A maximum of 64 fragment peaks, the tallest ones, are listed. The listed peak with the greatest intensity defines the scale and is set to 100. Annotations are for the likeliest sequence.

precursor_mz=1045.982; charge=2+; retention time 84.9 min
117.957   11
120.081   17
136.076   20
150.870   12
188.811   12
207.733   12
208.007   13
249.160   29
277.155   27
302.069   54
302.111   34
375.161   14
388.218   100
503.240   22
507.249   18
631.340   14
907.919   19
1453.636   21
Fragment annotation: 120.081 immonium F, 136.076 immonium Y, 249.160 a2, 277.155 b2, 388.218 y4, 503.240 y5, 631.340 y6, 907.919 y16++, 1453.636 y13
Match: YIFTIDDDC[Carbamidomethyl]FVAKDPSGK
Match confidence: highly likely
Elemental formula: C94H139N21O31S
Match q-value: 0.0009
Neutral mass: 2089.949 Da
Residues the ladder does not order: Y1-I2, F3-I5, D6-A12, P15-K18

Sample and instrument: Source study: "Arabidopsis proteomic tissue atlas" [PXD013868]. The sample was prepared from Arabidopsis thaliana. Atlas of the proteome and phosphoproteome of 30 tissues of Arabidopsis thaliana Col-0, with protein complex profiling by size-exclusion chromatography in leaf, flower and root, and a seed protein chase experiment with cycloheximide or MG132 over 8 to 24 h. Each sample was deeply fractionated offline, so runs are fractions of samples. Experimental condition: strain: Columbia-0; genotype: wild type. For digestion, trypsin was used. For these measurements the instrument was Q Exactive HF and fragmentation was done by HCD.